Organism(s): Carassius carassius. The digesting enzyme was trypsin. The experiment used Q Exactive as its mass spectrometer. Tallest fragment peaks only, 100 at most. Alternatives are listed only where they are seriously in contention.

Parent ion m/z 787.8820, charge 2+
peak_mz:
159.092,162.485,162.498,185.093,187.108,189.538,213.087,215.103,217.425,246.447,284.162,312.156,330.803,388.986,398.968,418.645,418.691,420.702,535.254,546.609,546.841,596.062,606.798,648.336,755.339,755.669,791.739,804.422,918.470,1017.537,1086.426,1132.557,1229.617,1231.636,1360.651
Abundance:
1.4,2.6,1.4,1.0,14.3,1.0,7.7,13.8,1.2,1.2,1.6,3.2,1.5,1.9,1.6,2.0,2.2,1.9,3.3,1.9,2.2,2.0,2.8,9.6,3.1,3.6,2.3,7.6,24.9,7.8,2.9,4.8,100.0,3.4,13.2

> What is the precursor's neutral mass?
1573.749 Da, calculated as (m/z − 1.00728) × 2.

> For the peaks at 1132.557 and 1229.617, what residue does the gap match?
With a residue mass of 97.053, proline (P) matches the gap of 97.060.

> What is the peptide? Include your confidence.
DVMPDVNGVLEQMK
Estimated confidence: 99%
Lower-ranked matches: -

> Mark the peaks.
185.093 -> int. PD-28, 187.108 -> a2, 213.087 -> int. PD, 215.103 -> b2, 312.156 -> int. PDV, 535.254 -> y4, 606.798 -> y11-17^2, 648.336 -> y5, 804.422 -> y7, 918.470 -> y8, 1017.537 -> y9, 1132.557 -> y10, 1229.617 -> y11, 1360.651 -> y12

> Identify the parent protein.
Glucose-6-phosphate isomerase (LOC113067210, A0A6P6MG14, Carassius auratus), residues 116 to 129.

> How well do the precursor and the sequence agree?
The error is +0.9 ppm, given a calculated m/z of 787.8813.